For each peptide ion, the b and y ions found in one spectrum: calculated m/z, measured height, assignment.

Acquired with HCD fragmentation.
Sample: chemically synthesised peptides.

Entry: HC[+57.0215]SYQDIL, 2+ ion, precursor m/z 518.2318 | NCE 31
-----
132.1019,26 y1
245.1860,4 y2
274.5997,1 b4++
298.0968,12 b2
338.6290,5 b5++
385.1289,5 b3
396.1425,5 b6++
548.1922,22 b4
676.2508,14 b5
791.2777,100 b6
904.3618,14 b7
-----

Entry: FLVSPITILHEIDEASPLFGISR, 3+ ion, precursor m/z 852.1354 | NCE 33
-----
175.1190,5 y1
261.1598,100 b2
360.2282,3 b3
395.2345,4 y7++
432.2565,10 y4
579.3250,9 y5
692.4090,5 y6
785.8966,16 y14++
789.4617,24 y7
842.4387,3 y15++
876.4938,13 y8
947.5309,11 y9
1076.5735,13 y10
1147.6232,28 y21++
1191.6005,19 y11
1304.6844,16 y12
1433.7271,18 y13
1570.7860,18 y14
-----

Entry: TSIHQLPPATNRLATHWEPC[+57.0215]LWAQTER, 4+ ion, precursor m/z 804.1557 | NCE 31
-----
175.1190,7 y1
189.0870,4 b2
304.1616,2 y2
395.6957,1 y6++
405.2092,5 y3
439.2299,21 b4
533.2678,12 y4
567.2885,30 b5
580.3164,8 b16+++
580.7795,69 y9++
604.3049,34 y5
642.3428,17 b17+++
680.3726,44 b6
685.3571,57 b18+++
717.7080,4 b19+++
750.9177,1 b14++
771.0515,9 b20+++
790.3842,44 y6
801.4415,11 b15++
808.7462,4 b21+++
813.0659,4 y20+++
845.4167,37 y21+++
869.9710,32 b16++
883.1115,7 y22+++
903.4683,27 y7
925.7977,3 y23+++
963.0107,7 b17++
971.4839,6 y24+++
1027.5320,25 b18++
1063.4989,15 y8
1160.5518,100 y9
1219.0951,6 y20++
1267.6215,11 y21++
1289.5942,12 y10
1475.6736,2 y11
-----

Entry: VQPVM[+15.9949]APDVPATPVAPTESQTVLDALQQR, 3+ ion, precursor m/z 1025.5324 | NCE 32
-----
175.1190,37 y1
228.1343,36 b2
303.1775,29 y2
325.1870,55 b3
422.2378,4 y7++
424.2554,26 b4
431.2361,55 y3
544.3202,29 y4
571.2908,12 b5
615.3573,91 y5
642.3279,36 b6
730.3842,67 y6
793.4127,44 y14++
828.9312,13 y15++
843.4683,78 y7
854.4077,13 b8
926.9918,18 y17++
942.5367,47 y8
953.4761,86 b9
1013.0342,9 y19++
1043.5844,51 y9
1061.5605,5 y20++
1121.5659,9 b11
1171.6429,19 y10
1222.6136,25 b12
1258.6750,40 y11
1387.7175,16 y12
1488.7653,8 y13
1489.7720,18 b15
1585.8180,82 y14
1586.8247,100 b16
1656.8551,16 y15
1852.9763,8 y17
-----

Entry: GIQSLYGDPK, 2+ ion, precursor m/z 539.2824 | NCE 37
-----
147.1128,8 y1
171.1128,9 b2
244.1656,100 y2
290.1423,1 y5++
299.1714,4 b3
346.6843,1 y6++
359.1925,2 y3
386.2034,2 b4
390.2003,1 y7++
416.2140,8 y4
499.2875,1 b5
579.2773,11 y5
692.3614,3 y6
779.3934,8 y7
907.4520,2 y8
-----

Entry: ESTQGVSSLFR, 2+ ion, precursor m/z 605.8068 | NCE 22
-----
175.1190,11 y1
217.0819,5 b2
318.1296,4 b3
322.1874,16 y2
435.2714,17 y3
446.1881,8 b4
447.2456,11 y8++
497.7694,34 y9++
503.2096,4 b5
522.3035,36 y4
541.2855,4 y10++
602.2780,7 b6
609.3355,100 y5
689.3101,5 b7
708.4039,20 y6
765.4254,75 y7
776.3421,1 b8
889.4261,1 b9
893.4839,20 y8
994.5316,10 y9
1036.4945,1 b10
-----

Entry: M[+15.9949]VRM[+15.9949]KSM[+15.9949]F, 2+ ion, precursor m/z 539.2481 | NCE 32
-----
166.0863,50 y1
313.1216,90 y2
383.1909,60 b6++
400.1537,56 y3
416.1962,37 y6++
456.7086,66 b7++
678.3426,100 b5
765.3746,82 b6
-----

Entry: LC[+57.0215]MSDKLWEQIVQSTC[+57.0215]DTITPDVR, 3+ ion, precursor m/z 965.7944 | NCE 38
-----
175.1190,19 y1
274.1220,26 b2
274.1874,100 y2
405.1625,5 b3
486.2671,23 y4
587.3148,22 y5
607.2214,5 b5
646.2941,3 b10++
700.3988,7 y6
735.3164,7 b6
801.4465,21 y7
848.4005,9 b7
916.4734,12 y8
1034.4797,5 b8
1076.5040,12 y9
1163.5223,6 b9
1177.5518,11 y10
1264.5837,15 y11
1291.5809,5 b10
1392.6423,10 y12
1491.7108,5 y13
-----

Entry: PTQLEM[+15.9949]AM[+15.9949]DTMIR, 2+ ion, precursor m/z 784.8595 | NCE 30
-----
175.1190,50 y1
199.1077,26 b2
327.1663,100 b3
520.2912,28 y4
569.2930,19 b5
635.3181,19 y5
853.3906,43 y7
1000.4260,52 y8
1129.4686,62 y9
1242.5527,47 y10
-----

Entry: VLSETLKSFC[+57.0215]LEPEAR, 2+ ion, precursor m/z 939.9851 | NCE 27
-----
175.1190,11 y1
213.1598,12 b2
246.1561,19 y2
300.1918,3 b3
429.2344,5 b4
472.2514,61 y4
530.2820,17 b5
601.2940,16 y5
618.8057,12 y10++
643.3661,12 b6
675.3477,4 y11++
714.3781,9 y6
725.8716,15 y12++
771.4611,8 b7
790.3929,9 y13++
833.9089,44 y14++
858.4931,13 b8
874.4088,21 y7
890.4509,8 y15++
1005.5615,6 b9
1021.4772,31 y8
1108.5092,100 y9
1165.5922,3 b10
1236.6041,52 y10
1278.6763,5 b11
1349.6882,17 y11
1407.7189,17 b12
1450.7358,12 y12
1633.8142,5 b14
1666.8105,8 y14
1704.8513,2 b15
-----

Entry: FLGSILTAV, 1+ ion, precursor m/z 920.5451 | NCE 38
-----
118.0863,2 y1
189.1234,8 y2
261.1598,100 b2
290.1711,3 y3
318.1812,36 b3
405.2133,29 b4
518.2973,4 b5
603.3712,1 y6
-----

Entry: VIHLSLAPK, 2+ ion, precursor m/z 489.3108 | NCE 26
-----
147.1128,1 y1
213.1598,5 b2
244.1656,16 y2
315.2027,2 y3
332.2130,1 b6++
350.2187,14 b3
367.7316,1 b7++
383.2345,100 y7++
416.2580,1 b8++
428.2867,1 y4
439.7766,15 y8++
463.3027,3 b4
515.3188,9 y5
550.3348,2 b5
628.4028,16 y6
663.4188,2 b6
734.4559,8 b7
765.4617,23 y7
831.5087,1 b8
878.5458,1 y8
-----

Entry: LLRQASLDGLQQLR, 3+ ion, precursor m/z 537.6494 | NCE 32
-----
175.1190,16 y1
227.1754,3 b2
256.1712,1 b4++
272.6637,4 y4++
288.2030,12 y2
291.6897,2 b5++
329.2057,3 y5++
335.2057,6 b6++
357.7165,1 y6++
383.2765,5 b3
391.7478,1 b7++
415.2299,1 y7++
416.2616,35 y3
449.2613,5 b8++
471.7720,1 y8++
477.7720,4 b9++
534.3140,1 b10++
544.3202,100 y4
582.3722,14 b5
657.4042,13 y5
669.4042,47 b6
692.8864,9 y12++
714.4257,48 y6
749.4285,5 y13++
782.4883,15 b7
829.4526,51 y7
897.5153,17 b8
942.5367,7 y8
954.5367,36 b9
1029.5687,2 y9
1067.6207,6 b10
1195.6793,1 b11
-----

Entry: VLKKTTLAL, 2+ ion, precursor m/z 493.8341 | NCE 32
-----
132.1019,71 y1
203.1390,67 y2
213.1598,35 b2
387.7578,13 y7++
392.7682,7 b7++
428.2867,14 b8++
444.2999,30 y8++
570.3973,4 b5
646.4134,30 y6
671.4450,10 b6
774.5084,100 y7
784.5291,31 b7
855.5662,23 b8
887.5924,23 y8
-----